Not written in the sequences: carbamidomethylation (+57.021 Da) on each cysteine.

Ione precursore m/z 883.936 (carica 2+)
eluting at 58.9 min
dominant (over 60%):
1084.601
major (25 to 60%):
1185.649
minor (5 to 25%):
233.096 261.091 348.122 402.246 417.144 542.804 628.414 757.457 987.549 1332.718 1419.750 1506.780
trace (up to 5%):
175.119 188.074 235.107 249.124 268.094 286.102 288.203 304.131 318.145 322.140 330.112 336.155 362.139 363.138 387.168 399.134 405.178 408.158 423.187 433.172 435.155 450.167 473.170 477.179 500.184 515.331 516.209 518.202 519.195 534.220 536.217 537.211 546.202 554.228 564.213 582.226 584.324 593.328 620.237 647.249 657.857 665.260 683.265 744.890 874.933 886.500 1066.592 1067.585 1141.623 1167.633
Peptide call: MESSFTPTEELLNIR
Estimated confidence: 0.99
Modified residues: none | Share of listed intensity explained: 85% | Bond coverage: 13 of 14 | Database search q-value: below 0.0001 | Protein: Transcriptional repressor MprA (mprA, A0A6L9JJ99) | Residues: 1-15 | Species: Photorhabdus laumondii
Interpreted peaks:
- y1, 175.119
- a2, 233.096
- internal SF, 235.107
- internal FT, 249.124
- b2, 261.091
- y2, 288.203
- internal SSF-H2O, 304.131
- internal SFT-H2O, 318.145
- internal SSF, 322.140
- b3-H2O, 330.112
- internal SFT, 336.155
- b3, 348.122
- y3, 402.246
- b4-H2O, 417.144
- internal SSFT, 423.187
- b4, 435.155
- y4, 515.331
- y9^2+, 542.804
- a5, 554.228
- b5-H2O, 564.213
- b5, 582.226
- y10-H2O^2+, 584.324
- y10^2+, 593.328
- y5, 628.414
- y11-H2O^2+, 657.857
- b6-H2O, 665.260
- b6, 683.265
- y13-H2O^2+, 744.890
- y6, 757.457
- prec-H2O^2+, 874.933
- y7, 886.500
- y8, 987.549
- y9-H2O, 1066.592
- y9-H2O iso1, 1067.585
- y9, 1084.601
- y10-H2O, 1167.633
- y10, 1185.649
- y11, 1332.718
- y12, 1419.750
- y13, 1506.780

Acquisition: This sample is of Photorhabdus laumondii origin. Digestion protease: trypsin. MS used: Q Exactive.